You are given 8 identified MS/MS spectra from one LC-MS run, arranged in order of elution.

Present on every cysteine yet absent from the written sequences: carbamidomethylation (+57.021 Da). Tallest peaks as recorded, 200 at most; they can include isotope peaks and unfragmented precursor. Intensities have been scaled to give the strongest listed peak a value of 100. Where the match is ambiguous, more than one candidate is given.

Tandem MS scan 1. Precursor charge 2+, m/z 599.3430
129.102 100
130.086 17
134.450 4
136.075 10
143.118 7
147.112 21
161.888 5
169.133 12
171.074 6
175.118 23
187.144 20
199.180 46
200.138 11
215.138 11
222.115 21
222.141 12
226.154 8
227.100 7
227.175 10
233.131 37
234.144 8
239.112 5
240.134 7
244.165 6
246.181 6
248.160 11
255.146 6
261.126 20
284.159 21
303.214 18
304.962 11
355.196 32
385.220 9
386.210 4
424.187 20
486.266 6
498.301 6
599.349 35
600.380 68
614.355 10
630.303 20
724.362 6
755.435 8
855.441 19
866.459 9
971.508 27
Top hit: LLSEKEIHTK 99%
Annotation: 129.102 is y(1)-H2O, 199.180 is a(2), 971.508 is y(8), 147.112 is y(1), 130.086 is y(1)-NH3, 248.160 is y(2), 227.175 is b(2), 866.459 is y(7)-H2O, 385.220 is y(3), 755.435 is y(6), 498.301 is y(4), 486.266 is y(8)(2+)

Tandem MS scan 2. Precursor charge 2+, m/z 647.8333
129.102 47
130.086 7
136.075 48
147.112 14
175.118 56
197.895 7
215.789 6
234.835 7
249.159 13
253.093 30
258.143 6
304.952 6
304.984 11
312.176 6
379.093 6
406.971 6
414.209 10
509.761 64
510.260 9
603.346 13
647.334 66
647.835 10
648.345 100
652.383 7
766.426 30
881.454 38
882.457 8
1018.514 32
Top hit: YLHDNQIVHR 99%
Annotation: 509.761 is y(8)(2+), 175.118 is y(1), 136.075 is imm(Y), 881.454 is y(7), 1018.514 is y(8), 766.426 is y(6), 253.093 is int(HD), 249.159 is a(2), 414.209 is b(3), 647.835 is precursor(2+), 510.260 is y(8)(2+) isotope, 882.457 is y(7) isotope, 652.383 is y(5), 312.176 is y(2)

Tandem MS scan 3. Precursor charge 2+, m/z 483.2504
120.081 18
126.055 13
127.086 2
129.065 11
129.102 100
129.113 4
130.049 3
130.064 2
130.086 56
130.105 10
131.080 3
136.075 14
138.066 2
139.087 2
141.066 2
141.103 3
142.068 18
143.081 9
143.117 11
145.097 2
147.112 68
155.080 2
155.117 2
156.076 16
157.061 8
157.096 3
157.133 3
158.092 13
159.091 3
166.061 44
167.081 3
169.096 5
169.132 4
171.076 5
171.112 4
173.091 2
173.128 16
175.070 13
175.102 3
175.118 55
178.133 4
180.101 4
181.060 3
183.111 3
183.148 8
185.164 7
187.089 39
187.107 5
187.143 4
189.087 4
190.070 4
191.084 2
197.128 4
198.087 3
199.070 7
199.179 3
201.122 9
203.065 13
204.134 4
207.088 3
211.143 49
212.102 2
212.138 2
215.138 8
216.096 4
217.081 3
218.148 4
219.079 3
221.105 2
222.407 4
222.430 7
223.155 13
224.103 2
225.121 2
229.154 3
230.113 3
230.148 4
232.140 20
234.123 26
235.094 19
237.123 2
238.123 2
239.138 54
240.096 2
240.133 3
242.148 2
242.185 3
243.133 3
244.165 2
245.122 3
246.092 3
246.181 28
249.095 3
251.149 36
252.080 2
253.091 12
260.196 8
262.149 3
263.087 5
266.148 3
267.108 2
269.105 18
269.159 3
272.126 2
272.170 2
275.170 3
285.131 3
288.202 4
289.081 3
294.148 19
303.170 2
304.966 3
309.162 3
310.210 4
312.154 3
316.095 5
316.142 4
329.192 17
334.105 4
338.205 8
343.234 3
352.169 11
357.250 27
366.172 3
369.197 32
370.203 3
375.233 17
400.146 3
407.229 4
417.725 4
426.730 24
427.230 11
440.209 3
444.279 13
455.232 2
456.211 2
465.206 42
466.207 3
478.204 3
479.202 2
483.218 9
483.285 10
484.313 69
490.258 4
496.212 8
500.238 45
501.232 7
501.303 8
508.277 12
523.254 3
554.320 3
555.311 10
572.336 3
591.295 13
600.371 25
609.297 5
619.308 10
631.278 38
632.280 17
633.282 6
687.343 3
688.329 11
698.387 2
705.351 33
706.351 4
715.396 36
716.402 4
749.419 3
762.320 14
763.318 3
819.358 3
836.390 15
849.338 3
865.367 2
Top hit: ESLQTLM[+15.9949]K 90%
Annotation: 129.102 is y(1)-H2O, 147.112 is y(1), 130.086 is y(1)-NH3, 294.148 is y(2), 444.279 is y(4)-CH4SO, 508.277 is y(4), 619.308 is y(5)-NH3, 199.070 is b(2)-H2O, 407.229 is y(3), 230.148 is y(2)-CH4SO, 189.087 is a(2), 343.234 is y(3)-CH4SO, 749.419 is y(6), 572.336 is y(5)-CH4SO, 217.081 is b(2), 440.209 is b(4)-H2O, 312.154 is b(3)-H2O

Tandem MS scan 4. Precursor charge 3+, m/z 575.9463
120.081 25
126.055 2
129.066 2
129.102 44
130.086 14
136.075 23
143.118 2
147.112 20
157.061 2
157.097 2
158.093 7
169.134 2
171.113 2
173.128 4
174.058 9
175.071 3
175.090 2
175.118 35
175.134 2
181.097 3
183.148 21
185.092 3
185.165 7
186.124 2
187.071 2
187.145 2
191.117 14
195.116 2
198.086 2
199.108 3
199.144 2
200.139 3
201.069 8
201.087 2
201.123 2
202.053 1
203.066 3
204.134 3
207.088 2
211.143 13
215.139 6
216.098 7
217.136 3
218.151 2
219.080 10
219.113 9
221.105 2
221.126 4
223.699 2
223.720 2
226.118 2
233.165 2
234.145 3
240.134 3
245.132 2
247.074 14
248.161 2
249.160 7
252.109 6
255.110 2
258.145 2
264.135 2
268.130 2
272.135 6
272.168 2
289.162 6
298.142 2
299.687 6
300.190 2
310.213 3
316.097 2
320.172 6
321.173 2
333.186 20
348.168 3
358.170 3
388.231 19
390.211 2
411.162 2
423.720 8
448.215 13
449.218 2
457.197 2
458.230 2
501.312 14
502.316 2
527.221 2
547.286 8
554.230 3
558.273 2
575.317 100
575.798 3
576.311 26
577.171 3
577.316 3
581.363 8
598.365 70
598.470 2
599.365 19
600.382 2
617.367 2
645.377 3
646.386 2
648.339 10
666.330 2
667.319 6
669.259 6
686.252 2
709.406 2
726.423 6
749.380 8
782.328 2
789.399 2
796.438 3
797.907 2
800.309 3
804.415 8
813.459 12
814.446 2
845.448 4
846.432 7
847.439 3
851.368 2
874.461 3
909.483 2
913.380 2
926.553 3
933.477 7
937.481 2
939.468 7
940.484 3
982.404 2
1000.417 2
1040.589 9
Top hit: MDSSQHNLSQPLVNR 99%
Annotation: 598.365 is y(5), 175.118 is y(1), 599.365 is y(5) isotope, 388.231 is y(3), 501.312 is y(4), 247.074 is b(2), 813.459 is y(7), 219.080 is a(2), 1040.589 is y(9), 158.093 is y(1)-NH3, 299.687 is y(5)(2+), 726.423 is y(6), 289.162 is y(2), 272.135 is y(2)-NH3, 926.553 is y(8), 310.213 is int(PLV), 796.438 is y(7)-NH3, 800.309 is b(7), 709.406 is y(6)-NH3, 982.404 is b(9)-H2O, 797.907 is y(14)(2+), 686.252 is b(6), 1000.417 is b(9), 789.399 is y(14)-NH3(2+), 457.197 is b(8)(2+), 300.190 is y(5)(2+) isotope, 913.380 is b(8), 316.097 is b(3)-H2O, 502.316 is y(4) isotope

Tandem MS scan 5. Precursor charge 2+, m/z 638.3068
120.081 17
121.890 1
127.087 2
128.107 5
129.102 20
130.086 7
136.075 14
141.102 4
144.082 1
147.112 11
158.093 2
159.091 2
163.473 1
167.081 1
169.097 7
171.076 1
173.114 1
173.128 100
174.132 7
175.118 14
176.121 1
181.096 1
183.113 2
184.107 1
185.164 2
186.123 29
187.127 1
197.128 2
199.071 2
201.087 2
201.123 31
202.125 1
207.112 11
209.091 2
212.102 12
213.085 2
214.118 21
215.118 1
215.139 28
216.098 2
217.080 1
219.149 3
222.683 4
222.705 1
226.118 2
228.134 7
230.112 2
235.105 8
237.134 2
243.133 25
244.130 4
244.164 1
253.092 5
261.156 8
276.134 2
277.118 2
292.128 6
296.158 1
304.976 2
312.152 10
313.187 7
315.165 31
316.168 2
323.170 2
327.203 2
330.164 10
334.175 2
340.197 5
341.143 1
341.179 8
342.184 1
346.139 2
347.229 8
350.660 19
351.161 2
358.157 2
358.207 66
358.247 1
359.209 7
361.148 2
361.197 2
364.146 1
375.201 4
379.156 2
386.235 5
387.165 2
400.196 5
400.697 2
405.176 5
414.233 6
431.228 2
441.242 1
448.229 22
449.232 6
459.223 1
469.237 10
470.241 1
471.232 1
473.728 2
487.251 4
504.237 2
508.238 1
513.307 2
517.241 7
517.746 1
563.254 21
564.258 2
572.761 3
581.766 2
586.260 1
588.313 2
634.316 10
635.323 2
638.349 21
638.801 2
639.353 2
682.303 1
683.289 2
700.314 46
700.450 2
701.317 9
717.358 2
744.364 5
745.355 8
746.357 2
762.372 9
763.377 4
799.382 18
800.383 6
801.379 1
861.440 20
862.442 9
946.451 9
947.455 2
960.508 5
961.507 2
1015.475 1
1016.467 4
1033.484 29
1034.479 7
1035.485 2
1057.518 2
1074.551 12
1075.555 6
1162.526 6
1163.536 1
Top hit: LESFVHDSWR 99%
Annotation: 700.314 is y(5), 1033.484 is y(8), 215.139 is a(2), 243.133 is b(2), 448.229 is y(3), 563.254 is y(4), 350.660 is y(5)(2+), 799.382 is y(6), 120.081 is imm(F), 175.118 is y(1), 330.164 is b(3), 312.152 is b(3)-H2O, 946.451 is y(7), 701.317 is y(5) isotope, 1034.479 is y(8) isotope, 517.241 is y(8)(2+), 800.383 is y(6) isotope, 1162.526 is y(9), 449.232 is y(3) isotope, 400.196 is y(6)(2+), 572.761 is y(9)-H2O(2+), 361.197 is y(2), 1035.485 is y(8) 2nd isotope, 947.455 is y(7) isotope, 581.766 is y(9)(2+), 159.091 is imm(W), 564.258 is y(4) isotope, 334.175 is int(SFV), 683.289 is y(5)-NH3, 351.161 is y(5)(2+) isotope, 400.697 is y(6)(2+) isotope, 473.728 is y(7)(2+), 158.093 is y(1)-NH3, 1015.475 is y(8)-H2O, 517.746 is y(8)(2+) isotope, 1163.536 is y(9) isotope, 508.238 is y(8)-H2O(2+), 471.232 is int(SFVH), 459.223 is b(4)-H2O, 682.303 is y(5)-H2O, 176.121 is y(1) isotope
Probably mixed in: TVNVVQFEPNK [z=2] - 147.112 is y(1), 201.123 is b(2), 261.156 is y(2), 315.165 is b(3), 358.207 is y(3), 414.233 is b(4), 487.251 is y(4), 634.316 is y(5), 762.372 is y(6), 861.440 is y(7), 960.508 is y(8), 1074.551 is y(9)

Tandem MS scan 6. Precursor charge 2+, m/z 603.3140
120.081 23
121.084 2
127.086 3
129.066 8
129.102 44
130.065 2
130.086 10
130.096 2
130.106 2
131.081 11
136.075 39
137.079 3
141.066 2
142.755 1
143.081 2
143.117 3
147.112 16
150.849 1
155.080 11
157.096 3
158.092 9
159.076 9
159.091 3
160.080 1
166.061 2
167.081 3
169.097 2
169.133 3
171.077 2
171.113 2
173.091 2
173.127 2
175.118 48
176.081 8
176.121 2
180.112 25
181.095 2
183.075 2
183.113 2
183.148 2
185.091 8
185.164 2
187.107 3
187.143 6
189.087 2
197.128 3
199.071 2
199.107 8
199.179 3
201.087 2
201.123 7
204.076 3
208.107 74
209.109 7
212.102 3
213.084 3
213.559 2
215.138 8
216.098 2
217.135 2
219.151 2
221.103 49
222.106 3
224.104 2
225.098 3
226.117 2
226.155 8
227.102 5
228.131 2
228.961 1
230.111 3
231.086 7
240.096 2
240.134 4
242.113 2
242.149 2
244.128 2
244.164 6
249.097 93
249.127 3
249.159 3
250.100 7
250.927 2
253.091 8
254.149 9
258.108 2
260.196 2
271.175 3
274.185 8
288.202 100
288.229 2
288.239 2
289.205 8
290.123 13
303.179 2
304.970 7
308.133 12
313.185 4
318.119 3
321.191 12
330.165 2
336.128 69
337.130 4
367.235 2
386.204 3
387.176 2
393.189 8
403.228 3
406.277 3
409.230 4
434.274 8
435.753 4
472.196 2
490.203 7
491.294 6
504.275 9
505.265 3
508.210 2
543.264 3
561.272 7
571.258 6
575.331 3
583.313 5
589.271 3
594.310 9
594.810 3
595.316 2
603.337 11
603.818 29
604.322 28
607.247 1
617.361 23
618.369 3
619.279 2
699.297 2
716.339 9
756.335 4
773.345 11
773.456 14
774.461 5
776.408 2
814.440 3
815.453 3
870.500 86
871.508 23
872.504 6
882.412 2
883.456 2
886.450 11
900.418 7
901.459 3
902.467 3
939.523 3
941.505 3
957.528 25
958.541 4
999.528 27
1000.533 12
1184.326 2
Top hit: [-17.0265]-QHSPGVLTDLR 99%
Annotation: 288.202 is y(2), 249.097 is b(2), 870.500 is y(8), 336.128 is b(3), 221.103 is a(2), 175.118 is y(1), 129.102 is int(GV-CO), 957.528 is y(9), 617.361 is y(5), 871.508 is y(8) isotope, 773.456 is y(7), 308.133 is a(3), 155.080 is int(PG), 158.092 is y(1)-NH3, 594.310 is precursor-H2O(2+), 254.149 is int(PGV), 504.275 is y(4), 289.205 is y(2) isotope, 185.091 is int(SP), 215.138 is int(LT), 490.203 is b(5), 250.100 is b(2) isotope, 900.418 is b(9)-H2O, 561.272 is a(6), 231.086 is b(2)-H2O, 571.258 is b(6)-H2O, 187.143 is int(LT-CO), 872.504 is y(8) 2nd isotope, 774.461 is y(7) isotope, 337.130 is b(3) isotope, 435.753 is y(8)(2+), 594.810 is precursor-H2O(2+) isotope, 225.098 is int(HS), 271.175 is y(2)-NH3, 403.228 is y(3), 127.086 is int(PG-CO), 618.369 is y(5) isotope, 589.271 is b(6), 167.081 is int(SP-H2O), 318.119 is b(3)-H2O, 157.096 is int(GV), 197.128 is int(LT-H2O), 222.106 is a(2) isotope, 386.204 is y(3)-NH3, 939.523 is y(9)-H2O, 330.165 is int(LTD), 242.113 is int(SPG), 176.121 is y(1) isotope, 367.235 is int(PGVL), 472.196 is b(5)-H2O, 595.316 is precursor-H2O(2+) 2nd isotope, 224.104 is int(SPG-H2O)

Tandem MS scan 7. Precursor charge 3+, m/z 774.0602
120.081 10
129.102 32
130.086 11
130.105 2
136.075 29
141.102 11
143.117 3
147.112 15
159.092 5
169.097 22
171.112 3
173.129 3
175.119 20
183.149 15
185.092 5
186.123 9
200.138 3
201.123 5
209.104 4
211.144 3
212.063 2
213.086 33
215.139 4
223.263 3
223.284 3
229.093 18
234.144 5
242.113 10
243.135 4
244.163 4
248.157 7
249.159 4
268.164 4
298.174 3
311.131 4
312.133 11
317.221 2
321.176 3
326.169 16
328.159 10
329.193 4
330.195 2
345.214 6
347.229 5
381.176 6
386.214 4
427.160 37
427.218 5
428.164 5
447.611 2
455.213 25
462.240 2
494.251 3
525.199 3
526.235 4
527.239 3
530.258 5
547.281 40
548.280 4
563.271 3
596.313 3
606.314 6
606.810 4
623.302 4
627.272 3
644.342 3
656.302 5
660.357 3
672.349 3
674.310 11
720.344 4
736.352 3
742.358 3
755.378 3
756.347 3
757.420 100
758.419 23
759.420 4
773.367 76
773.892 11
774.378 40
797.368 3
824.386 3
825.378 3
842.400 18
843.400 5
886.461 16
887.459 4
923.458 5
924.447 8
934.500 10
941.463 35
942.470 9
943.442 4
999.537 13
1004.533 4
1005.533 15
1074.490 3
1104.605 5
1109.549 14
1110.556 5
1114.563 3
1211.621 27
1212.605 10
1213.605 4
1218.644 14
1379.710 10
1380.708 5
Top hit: KDNSQTPAVPAPDLEPIPSTSR 99%
Annotation: 757.420 is y(7), 547.281 is y(5), 941.463 is b(9), 1211.621 is y(11), 455.213 is int(PDLE), 758.419 is y(7) isotope, 175.119 is y(1), 842.400 is b(8), 326.169 is int(PDL), 886.461 is y(8), 1109.549 is b(11), 999.537 is y(9), 674.310 is b(6), 1379.710 is y(13), 942.470 is b(9) isotope, 924.447 is b(9)-NH3, 381.176 is int(PAPD), 606.314 is y(11)(2+), 843.400 is b(8) isotope, 656.302 is b(6)-H2O, 530.258 is y(5)-NH3, 1110.556 is b(11) isotope, 1380.708 is y(13) isotope, 923.458 is b(9)-H2O, 623.302 is int(PAPDLE), 887.459 is y(8) isotope, 268.164 is int(PAV), 759.420 is y(7) 2nd isotope, 548.280 is y(5) isotope, 606.810 is y(11)(2+) isotope, 825.378 is b(8)-NH3, 824.386 is b(8)-H2O, 1114.563 is y(10), 298.174 is int(IPS), 660.357 is y(6), 462.240 is b(9)-H2O(2+)

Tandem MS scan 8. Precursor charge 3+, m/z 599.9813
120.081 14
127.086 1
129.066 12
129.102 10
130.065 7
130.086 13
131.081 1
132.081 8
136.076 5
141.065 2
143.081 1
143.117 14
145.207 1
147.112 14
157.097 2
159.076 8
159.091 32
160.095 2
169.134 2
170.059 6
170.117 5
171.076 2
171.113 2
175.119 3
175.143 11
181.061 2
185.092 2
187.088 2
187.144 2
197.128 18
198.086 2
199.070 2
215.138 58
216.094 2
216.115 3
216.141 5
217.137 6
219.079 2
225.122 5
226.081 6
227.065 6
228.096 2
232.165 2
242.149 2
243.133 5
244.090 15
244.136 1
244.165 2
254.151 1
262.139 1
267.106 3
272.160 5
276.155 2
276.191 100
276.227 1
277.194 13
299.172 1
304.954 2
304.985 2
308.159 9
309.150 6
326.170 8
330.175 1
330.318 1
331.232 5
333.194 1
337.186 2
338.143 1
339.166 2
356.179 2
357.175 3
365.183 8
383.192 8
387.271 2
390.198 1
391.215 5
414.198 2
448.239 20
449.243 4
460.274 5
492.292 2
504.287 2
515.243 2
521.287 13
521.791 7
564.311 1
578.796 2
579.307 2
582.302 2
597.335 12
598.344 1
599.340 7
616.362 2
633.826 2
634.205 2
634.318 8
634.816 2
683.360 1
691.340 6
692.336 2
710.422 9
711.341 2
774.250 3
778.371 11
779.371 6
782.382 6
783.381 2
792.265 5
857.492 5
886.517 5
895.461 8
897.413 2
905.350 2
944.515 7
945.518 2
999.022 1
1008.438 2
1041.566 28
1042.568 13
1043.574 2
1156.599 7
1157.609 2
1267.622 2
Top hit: EITGIQDPSFLHEALK 99%
Annotation: 215.138 is a(2), 1041.566 is y(9), 120.081 is imm(F), 147.112 is y(1), 130.086 is y(1)-NH3, 1042.568 is y(9) isotope, 521.287 is y(9)(2+), 597.335 is y(5), 129.102 is y(1)-H2O, 710.422 is y(6), 326.170 is b(3)-H2O, 634.318 is y(11)-NH3(2+), 383.192 is b(4)-H2O, 1156.599 is y(10), 521.791 is y(9)(2+) isotope, 944.515 is y(8), 460.274 is y(4), 225.122 is b(2)-H2O, 272.160 is int(ITG), 331.232 is y(3), 857.492 is y(7), 243.133 is b(2), 216.141 is a(2) isotope, 357.175 is int(IQD), 711.341 is int(PSFLHE), 582.302 is int(PSFLH), 1043.574 is y(9) 2nd isotope, 634.816 is y(11)-NH3(2+) isotope, 1267.622 is y(11)-NH3, 633.826 is y(11)-H2O(2+), 1157.609 is y(10) isotope, 578.796 is y(10)(2+), 945.518 is y(8) isotope, 414.198 is int(GIQD), 598.344 is y(5) isotope, 299.172 is y(5)(2+), 244.136 is b(2) isotope, 338.143 is int(HEA), 254.151 is int(ITG-H2O)

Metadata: The sample was prepared from Mus musculus. Experimental condition: material: male germ cells; fraction: fraction 2. Enzyme used for proteolysis: trypsin. Instrument: Q Exactive HF, HCD.